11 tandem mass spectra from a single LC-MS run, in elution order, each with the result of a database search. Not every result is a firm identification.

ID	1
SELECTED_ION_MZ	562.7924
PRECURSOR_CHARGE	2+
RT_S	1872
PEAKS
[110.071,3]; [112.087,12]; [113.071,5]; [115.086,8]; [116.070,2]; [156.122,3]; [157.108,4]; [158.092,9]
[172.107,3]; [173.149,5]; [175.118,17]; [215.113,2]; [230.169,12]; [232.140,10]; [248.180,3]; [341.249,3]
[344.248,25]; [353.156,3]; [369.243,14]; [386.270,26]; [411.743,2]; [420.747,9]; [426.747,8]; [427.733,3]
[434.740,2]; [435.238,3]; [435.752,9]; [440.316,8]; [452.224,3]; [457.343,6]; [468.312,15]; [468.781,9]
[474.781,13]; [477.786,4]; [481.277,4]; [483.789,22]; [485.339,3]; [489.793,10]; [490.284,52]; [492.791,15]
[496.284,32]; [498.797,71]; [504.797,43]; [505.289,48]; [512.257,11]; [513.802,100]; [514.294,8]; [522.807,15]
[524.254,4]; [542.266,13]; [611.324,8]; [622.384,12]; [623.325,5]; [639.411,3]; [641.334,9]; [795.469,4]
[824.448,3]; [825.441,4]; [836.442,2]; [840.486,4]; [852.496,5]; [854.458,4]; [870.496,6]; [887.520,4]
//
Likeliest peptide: (tmt)-RVPGSS(ph)GR
Conf.: moderate, 70%
Next best: (tmt)-RVPGS(ph)SGR (very low, 25%)
Taxon: Homo sapiens
Explained peaks, taking the likeliest candidate:
175.118  y1
232.140  y2
386.270  b1
485.339  b2
639.411  b4
157.108  y1-H2O
158.092  y1-NH3
215.113  y2-NH3
542.266  y6-H3PO4
641.334  y7-H3PO4
468.312  b2-NH3
622.384  b4-NH3
795.469  b6-H3PO4
426.747  b7-H3PO4^2+
457.343  a2
513.802  precursor-H3PO4^2+
112.087  R-NH3 immonium
230.169  cleaved tag

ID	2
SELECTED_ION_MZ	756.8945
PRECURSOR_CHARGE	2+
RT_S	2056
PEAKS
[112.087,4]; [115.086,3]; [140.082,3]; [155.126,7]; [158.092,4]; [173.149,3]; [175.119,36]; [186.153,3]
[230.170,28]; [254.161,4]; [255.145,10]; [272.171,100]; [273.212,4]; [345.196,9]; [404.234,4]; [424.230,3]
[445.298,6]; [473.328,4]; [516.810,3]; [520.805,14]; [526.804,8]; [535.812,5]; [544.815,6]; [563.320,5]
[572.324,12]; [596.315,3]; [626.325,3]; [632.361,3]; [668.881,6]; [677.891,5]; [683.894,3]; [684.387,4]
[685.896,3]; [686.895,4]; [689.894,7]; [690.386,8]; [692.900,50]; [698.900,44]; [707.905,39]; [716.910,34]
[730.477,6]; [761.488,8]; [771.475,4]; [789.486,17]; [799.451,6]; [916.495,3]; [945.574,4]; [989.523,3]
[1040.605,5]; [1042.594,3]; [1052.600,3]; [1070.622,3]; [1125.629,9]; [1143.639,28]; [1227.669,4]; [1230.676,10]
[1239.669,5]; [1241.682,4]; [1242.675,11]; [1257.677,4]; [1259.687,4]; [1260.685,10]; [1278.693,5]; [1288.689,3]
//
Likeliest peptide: (tmt)-DSK(tmt)PSST(ph)PR
Conf.: high, 85%
Next best: (tmt)-DSK(tmt)PS(ph)STPR (very low, 10%); (tmt)-DSK(tmt)PSS(ph)TPR (very low, 5%)
PTMs: a TMT 6/10/11-plex tag on the N-terminus, a TMT 6/10/11-plex tag on K3 and phosphorylation on T7
Calculated mass: 1511.7751 Da
Precursor error: -0.4 ppm
Taxon: Homo sapiens
Residues the ladder does not order: S2-K3, P4-T7
Explained peaks, taking the likeliest candidate:
175.119  y1
272.171  y2
345.196  b1
789.486  b3
158.092  y1-NH3
254.161  y2-H2O
255.145  y2-NH3
626.325  y6-H3PO4
1070.622  y8-H3PO4
535.812  y8-H3PO4^2+
771.475  b3-H2O
1042.594  b6-H2O
1143.639  b7-H3PO4
572.324  b7-H3PO4^2+
404.234  a2
761.488  a3
707.905  precursor-H3PO4^2+
445.298  int SK(tmt)
112.087  R-NH3 immonium
230.170  cleaved tag

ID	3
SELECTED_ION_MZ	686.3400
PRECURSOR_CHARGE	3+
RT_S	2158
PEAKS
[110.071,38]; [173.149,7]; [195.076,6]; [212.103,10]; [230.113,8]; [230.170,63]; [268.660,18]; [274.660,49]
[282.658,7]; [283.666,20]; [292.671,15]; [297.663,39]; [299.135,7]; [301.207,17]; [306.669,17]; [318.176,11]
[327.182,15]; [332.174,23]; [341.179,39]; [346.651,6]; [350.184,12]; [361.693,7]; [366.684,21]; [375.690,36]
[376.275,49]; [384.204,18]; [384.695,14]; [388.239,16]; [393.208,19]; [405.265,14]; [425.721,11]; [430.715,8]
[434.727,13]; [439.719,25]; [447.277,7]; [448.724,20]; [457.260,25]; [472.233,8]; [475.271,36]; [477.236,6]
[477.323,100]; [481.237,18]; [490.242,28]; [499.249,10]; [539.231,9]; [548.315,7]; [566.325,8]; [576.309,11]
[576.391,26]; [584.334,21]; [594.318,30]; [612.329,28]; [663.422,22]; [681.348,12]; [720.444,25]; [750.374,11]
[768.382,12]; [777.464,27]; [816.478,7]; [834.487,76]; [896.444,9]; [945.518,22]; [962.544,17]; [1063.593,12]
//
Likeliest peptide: (tmt)-ASSHS(ph)SQTQGGGSVTK(tmt)
Conf.: low, 60%
Next best: (tmt)-ASSHSS(ph)QTQGGGSVTK(tmt) (very low, 35%)
Taxon: Homo sapiens
Explained peaks, taking the likeliest candidate:
376.275  y1
477.323  y2
576.391  y3
663.422  y4
720.444  y5
777.464  y6
834.487  y7
962.544  y8
1063.593  y9
301.207  b1
388.239  b2
475.271  b3
612.329  b4
306.669  b4^2+
816.478  y7-H2O
945.518  y8-NH3
457.260  b3-H2O
594.318  b4-H2O
297.663  b4-H2O^2+
681.348  b5-H3PO4
341.179  b5-H3PO4^2+
768.382  b6-H3PO4
384.695  b6-H3PO4^2+
896.444  b7-H3PO4
448.724  b7-H3PO4^2+
499.249  b8-H3PO4^2+
539.231  b8-H2O^2+
447.277  a3
584.334  a4
212.103  int QT-H2O
230.113  int QT
110.071  H immonium
230.170  cleaved tag

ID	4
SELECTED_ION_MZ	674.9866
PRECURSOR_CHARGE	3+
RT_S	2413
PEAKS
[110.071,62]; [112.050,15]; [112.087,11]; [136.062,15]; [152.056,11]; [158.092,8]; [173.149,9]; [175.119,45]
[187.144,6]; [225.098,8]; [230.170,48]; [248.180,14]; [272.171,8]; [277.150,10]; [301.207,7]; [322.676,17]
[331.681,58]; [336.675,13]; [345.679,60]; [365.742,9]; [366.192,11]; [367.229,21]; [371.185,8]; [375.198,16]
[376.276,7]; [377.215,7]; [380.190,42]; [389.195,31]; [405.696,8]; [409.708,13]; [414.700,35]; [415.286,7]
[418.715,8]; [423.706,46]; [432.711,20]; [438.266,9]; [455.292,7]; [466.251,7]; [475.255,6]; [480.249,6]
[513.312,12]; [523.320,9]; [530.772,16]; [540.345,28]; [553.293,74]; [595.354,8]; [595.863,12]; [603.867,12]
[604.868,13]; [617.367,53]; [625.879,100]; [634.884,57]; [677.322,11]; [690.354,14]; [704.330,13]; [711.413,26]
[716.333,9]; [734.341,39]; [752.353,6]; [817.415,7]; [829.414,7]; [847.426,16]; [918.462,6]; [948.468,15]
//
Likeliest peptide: (tmt)-HADHSSLTLGSGSS(ph)TTR
Conf.: low, 40%
Next best: (tmt)-HADHSSLTLGS(ph)GSSTTR (very low, 25%); (tmt)-HADHSSLTLGSGS(ph)STTR (very low, 25%)
Taxon: Homo sapiens
Explained peaks, taking the likeliest candidate:
175.119  y1
377.215  y3
367.229  b1
438.266  b2
553.293  b3
277.150  b3^2+
690.354  b4
345.679  b4^2+
389.195  b5^2+
432.711  b6^2+
158.092  y1-NH3
677.322  y7-H3PO4
734.341  y8-H3PO4
847.426  y9-H3PO4
948.468  y10-H3PO4
336.675  b4-H2O^2+
380.190  b5-H2O^2+
423.706  b6-H2O^2+
480.249  b7-H2O^2+
530.772  b8-H2O^2+
225.098  int HS
110.071  H immonium
112.087  R-NH3 immonium
230.170  cleaved tag

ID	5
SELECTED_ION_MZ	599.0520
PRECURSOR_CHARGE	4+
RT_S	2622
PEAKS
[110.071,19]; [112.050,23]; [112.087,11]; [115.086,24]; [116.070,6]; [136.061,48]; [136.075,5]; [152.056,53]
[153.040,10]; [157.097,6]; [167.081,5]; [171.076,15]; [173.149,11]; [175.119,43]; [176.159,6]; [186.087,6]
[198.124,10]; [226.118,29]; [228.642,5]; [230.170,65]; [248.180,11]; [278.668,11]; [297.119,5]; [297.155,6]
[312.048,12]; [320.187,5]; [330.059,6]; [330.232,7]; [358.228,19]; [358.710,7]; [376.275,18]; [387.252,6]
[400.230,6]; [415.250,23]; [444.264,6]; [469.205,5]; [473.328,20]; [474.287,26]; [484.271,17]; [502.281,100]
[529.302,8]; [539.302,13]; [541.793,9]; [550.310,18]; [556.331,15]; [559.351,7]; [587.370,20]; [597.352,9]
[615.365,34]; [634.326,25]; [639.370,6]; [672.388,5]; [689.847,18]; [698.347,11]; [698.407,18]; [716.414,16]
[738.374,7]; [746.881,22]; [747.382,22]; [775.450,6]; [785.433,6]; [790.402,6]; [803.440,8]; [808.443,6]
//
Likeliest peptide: (tmt)-QGSITSPQANEQSVT(ph)PQRR
Conf.: very high, 98%
PTMs: a TMT 6/10/11-plex tag on the N-terminus and phosphorylation on T15
Calculated mass: 2392.1699 Da
Precursor error: +3.8 ppm
Taxon: Homo sapiens
Residues the ladder does not order: P7-T15, P16-R18
Explained peaks:
175.119  y1
556.331  y4
278.668  y4^2+
358.228  b1
415.250  b2
502.281  b3
615.365  b4
716.414  b5
803.440  b6
539.302  y4-NH3
639.370  y5-H3PO4
320.187  y5-H3PO4^2+
541.793  y9-H3PO4^2+
634.326  y11-H3PO4^2+
746.881  y13-H3PO4^2+
790.402  y14-H3PO4^2+
484.271  b3-H2O
597.352  b4-H2O
698.407  b5-H2O
785.433  b6-H2O
330.232  a1
387.252  a2
474.287  a3
587.370  a4
775.450  a6
186.087  int AN
198.124  int PQ-CO
226.118  int PQ
297.155  int PQA
112.087  R-NH3 immonium
230.170  cleaved tag
747.382  y13-H3PO4^2+ M+1

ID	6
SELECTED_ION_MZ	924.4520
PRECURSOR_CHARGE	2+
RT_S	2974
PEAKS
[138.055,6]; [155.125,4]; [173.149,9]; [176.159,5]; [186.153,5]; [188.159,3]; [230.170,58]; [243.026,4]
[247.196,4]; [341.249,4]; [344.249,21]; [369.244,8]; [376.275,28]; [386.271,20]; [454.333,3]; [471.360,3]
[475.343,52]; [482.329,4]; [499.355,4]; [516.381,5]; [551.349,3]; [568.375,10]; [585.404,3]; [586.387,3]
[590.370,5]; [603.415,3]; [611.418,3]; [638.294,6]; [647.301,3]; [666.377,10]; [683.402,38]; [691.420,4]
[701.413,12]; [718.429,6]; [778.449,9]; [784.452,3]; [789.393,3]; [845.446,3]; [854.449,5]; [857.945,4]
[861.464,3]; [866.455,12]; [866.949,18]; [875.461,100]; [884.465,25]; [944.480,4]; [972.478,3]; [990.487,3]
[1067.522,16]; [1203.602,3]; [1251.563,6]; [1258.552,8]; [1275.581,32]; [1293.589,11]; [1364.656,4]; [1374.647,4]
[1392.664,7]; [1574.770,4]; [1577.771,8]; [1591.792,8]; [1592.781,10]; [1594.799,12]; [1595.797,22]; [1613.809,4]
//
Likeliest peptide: (tmt)-RLS(ph)DC(cam)ESTDVK(tmt)
Conf.: high, 85%
Next best: (tmt)-RLSDC(cam)ES(ph)TDVK(tmt) (very low, 15%)
PTMs: a TMT 6/10/11-plex tag on the N-terminus, phosphorylation on S3, carbamidomethylation on C5 and a TMT 6/10/11-plex tag on K11
Calculated mass: 1846.8902 Da
Precursor error: -0.4 ppm
Taxon: Homo sapiens
Residues the ladder does not order: S3-D4, C5-E6
Explained peaks, taking the likeliest candidate:
376.275  y1
475.343  y2
590.370  y3
691.420  y4
778.449  y5
1067.522  y7
386.271  b1
499.355  b2
1251.563  y9-H3PO4
1364.656  y10-H3PO4
482.329  b2-NH3
568.375  b3-H3PO4
683.402  b4-H3PO4
972.478  b6-H3PO4
1275.581  b9-H3PO4
638.294  b9-H3PO4^2+
1374.647  b10-H3PO4
471.360  a2
875.461  precursor-H3PO4^2+
230.170  cleaved tag

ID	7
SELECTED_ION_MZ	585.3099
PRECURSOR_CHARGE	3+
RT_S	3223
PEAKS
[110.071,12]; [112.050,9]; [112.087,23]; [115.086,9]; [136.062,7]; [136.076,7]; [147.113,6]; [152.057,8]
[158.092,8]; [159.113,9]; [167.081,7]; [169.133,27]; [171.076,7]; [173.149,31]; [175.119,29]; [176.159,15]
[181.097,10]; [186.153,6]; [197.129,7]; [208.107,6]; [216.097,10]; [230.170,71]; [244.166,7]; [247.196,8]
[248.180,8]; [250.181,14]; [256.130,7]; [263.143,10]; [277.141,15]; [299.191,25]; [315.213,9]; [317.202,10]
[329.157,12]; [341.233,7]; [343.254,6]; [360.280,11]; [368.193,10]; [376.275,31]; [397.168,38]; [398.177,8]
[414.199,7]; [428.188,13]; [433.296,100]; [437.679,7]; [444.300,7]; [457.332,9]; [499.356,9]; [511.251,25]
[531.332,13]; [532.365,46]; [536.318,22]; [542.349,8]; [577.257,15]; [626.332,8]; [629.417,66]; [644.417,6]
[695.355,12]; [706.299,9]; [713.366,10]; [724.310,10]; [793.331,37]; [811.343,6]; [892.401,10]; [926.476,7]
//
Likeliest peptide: (tmt)-S(ph)PTESVNTPVGK(tmt)
Conf.: very high, 98%
PTMs: a TMT 6/10/11-plex tag on the N-terminus, phosphorylation on S1 and a TMT 6/10/11-plex tag on K12
Calculated mass: 1752.9065 Da
Precursor error: +0.8 ppm
Taxon: Homo sapiens
Residues the ladder does not order: P2-E4, V6-T8
Explained peaks:
376.275  y1
433.296  y2
532.365  y3
629.417  y4
315.213  y4^2+
397.168  b1
724.310  b4
811.343  b5
577.257  b3-H2O
626.332  b4-H3PO4
706.299  b4-H2O
713.366  b5-H3PO4
793.331  b5-H2O
892.401  b6-H2O
926.476  b7-H3PO4
230.170  cleaved tag

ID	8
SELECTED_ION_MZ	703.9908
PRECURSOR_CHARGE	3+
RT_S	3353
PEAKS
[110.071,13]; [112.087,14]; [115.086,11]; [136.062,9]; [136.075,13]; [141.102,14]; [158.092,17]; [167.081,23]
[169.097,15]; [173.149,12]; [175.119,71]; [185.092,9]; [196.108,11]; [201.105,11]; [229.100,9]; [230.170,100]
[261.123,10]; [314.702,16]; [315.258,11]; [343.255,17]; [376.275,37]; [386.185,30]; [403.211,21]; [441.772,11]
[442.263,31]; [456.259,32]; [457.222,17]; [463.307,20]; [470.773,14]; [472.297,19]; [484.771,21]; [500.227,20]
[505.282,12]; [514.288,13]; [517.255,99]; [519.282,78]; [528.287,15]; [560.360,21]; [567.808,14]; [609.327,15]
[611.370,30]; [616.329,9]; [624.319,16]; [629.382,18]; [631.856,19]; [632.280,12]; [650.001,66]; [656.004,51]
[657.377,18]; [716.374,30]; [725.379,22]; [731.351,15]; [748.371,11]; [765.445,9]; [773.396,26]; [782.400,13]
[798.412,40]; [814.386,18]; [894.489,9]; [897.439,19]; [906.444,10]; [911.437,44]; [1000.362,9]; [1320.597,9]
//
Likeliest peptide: (tmt)-IERPGEGS(ph)PM(ox)VDNPMR
Conf.: very high, 99%
PTMs: a TMT 6/10/11-plex tag on the N-terminus, phosphorylation on S8 and oxidation on M10
Calculated mass: 2108.9587 Da
Precursor error: -3.9 ppm
Taxon: Homo sapiens
Residues the ladder does not order: P4-E6, S8-M10, P14-M15
Explained peaks:
175.119  y1
403.211  y3
517.255  y4
632.280  y5
731.351  y6
343.255  b1
472.297  b2
314.702  b3^2+
456.259  b6^2+
484.771  b7^2+
158.092  y1-NH3
386.185  y3-NH3
500.227  y4-NH3
814.386  y7-CH4SO
911.437  y8-CH4SO
611.370  b3-NH3
765.445  b5-NH3
894.489  b6-NH3
519.282  b8-H3PO4^2+
567.808  b9-H3PO4^2+
748.371  b12-H3PO4^2+
315.258  a1
112.087  R-NH3 immonium
230.170  cleaved tag

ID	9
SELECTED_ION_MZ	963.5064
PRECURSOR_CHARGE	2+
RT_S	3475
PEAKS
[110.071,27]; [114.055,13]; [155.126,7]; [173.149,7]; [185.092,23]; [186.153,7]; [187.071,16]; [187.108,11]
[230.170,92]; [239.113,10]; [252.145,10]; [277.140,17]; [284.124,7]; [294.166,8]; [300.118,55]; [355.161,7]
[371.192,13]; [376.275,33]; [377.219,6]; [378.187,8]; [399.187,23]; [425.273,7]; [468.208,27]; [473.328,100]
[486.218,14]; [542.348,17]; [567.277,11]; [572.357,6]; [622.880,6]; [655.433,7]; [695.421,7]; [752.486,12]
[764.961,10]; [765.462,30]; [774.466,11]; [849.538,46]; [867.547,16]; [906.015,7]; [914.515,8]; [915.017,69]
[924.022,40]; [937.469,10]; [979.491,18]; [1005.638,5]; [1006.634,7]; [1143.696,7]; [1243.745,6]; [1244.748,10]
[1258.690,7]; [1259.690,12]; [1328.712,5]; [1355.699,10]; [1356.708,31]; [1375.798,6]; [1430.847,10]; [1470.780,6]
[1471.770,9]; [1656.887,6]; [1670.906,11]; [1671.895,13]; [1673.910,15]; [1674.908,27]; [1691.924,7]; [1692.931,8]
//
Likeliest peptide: (ac)-AADVSVTHRPPLS(ph)PK(tmt)
Conf.: very high, 99%
PTMs: acetylation on the N-terminus, phosphorylation on S13 and a TMT 6/10/11-plex tag on K15
Calculated mass: 1924.9975 Da
Precursor error: +0.4 ppm
Taxon: Homo sapiens
Residues the ladder does not order: V6-R9, P10-S13
Explained peaks:
376.275  y1
473.328  y2
114.055  b1
185.092  b2
300.118  b3
399.187  b4
486.218  b5
979.491  b9
542.348  y3-H3PO4
655.433  y4-H3PO4
752.486  y5-H3PO4
849.538  y6-H3PO4
1005.638  y7-H3PO4
1243.745  y9-H3PO4
764.961  y12-H3PO4^2+
468.208  b5-H2O
567.277  b6-H2O
1355.699  b13-H3PO4
371.192  a4
914.515  precursor-H3PO4^2+
187.071  int AD
187.108  int VS
239.113  int TH
294.166  int HR
110.071  H immonium
230.170  cleaved tag

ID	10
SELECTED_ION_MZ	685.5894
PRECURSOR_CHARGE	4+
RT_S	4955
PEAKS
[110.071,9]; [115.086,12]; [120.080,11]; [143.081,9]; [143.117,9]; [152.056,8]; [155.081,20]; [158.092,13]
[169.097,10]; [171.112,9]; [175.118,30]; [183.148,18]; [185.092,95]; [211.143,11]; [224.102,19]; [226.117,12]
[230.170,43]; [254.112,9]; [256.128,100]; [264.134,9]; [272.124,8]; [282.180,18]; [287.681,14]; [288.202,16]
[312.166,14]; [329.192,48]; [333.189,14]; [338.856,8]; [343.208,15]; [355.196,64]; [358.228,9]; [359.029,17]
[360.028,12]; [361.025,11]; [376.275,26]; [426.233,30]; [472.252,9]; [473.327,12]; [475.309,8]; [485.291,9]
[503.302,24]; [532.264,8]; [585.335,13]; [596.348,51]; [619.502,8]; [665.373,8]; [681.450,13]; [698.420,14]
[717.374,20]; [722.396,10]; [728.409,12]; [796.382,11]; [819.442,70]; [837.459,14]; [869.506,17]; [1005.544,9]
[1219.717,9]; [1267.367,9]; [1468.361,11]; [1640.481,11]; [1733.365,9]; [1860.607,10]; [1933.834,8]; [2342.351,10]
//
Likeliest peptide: (ac)-AAAVAAPLAAGGEEAAATTSVPGS(ph)PGLPGR
Conf.: high, 90%
PTMs: acetylation on the N-terminus and phosphorylation on S24
Calculated mass: 2738.3276 Da
Precursor error: +0.3 ppm
Taxon: Homo sapiens
Residues the ladder does not order: A1-A2, A6-S24, P25-L27, P28-G29
Explained peaks:
175.118  y1
329.192  y3
596.348  y6
185.092  b2
256.128  b3
355.196  b4
426.233  b5
158.092  y1-NH3
312.166  y3-NH3
665.373  y7-H3PO4
333.189  y7-H3PO4^2+
722.396  y8-H3PO4
819.442  y9-H3PO4
1005.544  y11-H3PO4
115.086  int AA-CO
143.081  int AA
143.117  int AV-CO
155.081  int PG
169.097  int AP
171.112  int AV
183.148  int PL-CO
211.143  int PL
254.112  int EAA-H2O
272.124  int EAA
282.180  int APL

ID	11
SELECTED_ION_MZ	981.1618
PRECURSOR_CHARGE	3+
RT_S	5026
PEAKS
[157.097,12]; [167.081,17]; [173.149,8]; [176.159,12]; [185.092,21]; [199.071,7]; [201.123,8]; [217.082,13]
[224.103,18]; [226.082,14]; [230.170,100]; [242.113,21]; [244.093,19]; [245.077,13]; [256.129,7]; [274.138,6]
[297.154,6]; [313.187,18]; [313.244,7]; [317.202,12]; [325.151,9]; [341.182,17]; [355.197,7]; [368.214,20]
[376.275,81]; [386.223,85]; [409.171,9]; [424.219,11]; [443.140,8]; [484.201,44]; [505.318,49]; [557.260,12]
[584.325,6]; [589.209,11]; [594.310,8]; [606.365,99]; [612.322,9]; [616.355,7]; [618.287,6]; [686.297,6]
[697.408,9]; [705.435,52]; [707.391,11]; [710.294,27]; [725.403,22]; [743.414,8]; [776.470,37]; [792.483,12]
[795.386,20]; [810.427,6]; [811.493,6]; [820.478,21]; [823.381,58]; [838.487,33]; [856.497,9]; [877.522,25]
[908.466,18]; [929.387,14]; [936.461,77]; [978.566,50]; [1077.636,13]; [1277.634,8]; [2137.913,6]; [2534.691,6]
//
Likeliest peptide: (tmt)-SS(ph)PELLPSGVTDENEVTTAVTEK(tmt)
Conf.: very high, 98%
PTMs: a TMT 6/10/11-plex tag on the N-terminus, phosphorylation on S2 and a TMT 6/10/11-plex tag on K23
Calculated mass: 2940.4622 Da
Precursor error: +0.5 ppm
Taxon: Homo sapiens
Residues the ladder does not order: P3-E4, P7-E15
Explained peaks:
376.275  y1
505.318  y2
606.365  y3
705.435  y4
776.470  y5
877.522  y6
978.566  y7
1077.636  y8
317.202  b1
484.201  b2
710.294  b4
823.381  b5
936.461  b6
386.223  b2-H3PO4
612.322  b4-H3PO4
725.403  b5-H3PO4
838.487  b6-H3PO4
795.386  a5
908.466  a6
157.097  int GV
167.081  int PS-H2O
185.092  int PS
199.071  int TD-H2O
201.123  int VT
217.082  int TD
224.103  int PSG-H2O
226.082  int EN-H2O
242.113  int PSG
244.093  int EN
245.077  int DE
256.129  int TTA-H2O
274.138  int TTA
341.182  int PSGV
355.197  int LPSG
557.260  int PSGVTD
230.170  cleaved tag

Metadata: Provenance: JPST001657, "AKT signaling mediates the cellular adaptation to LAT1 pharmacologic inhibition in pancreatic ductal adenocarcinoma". The sample analysed here came from Homo sapiens. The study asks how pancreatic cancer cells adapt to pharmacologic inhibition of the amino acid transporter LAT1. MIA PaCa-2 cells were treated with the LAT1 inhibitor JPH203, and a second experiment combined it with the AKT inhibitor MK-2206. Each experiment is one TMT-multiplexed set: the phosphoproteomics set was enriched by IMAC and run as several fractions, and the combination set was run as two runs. The enzyme used for digestion was trypsin. Tandem mass spectra were obtained on Q Exactive.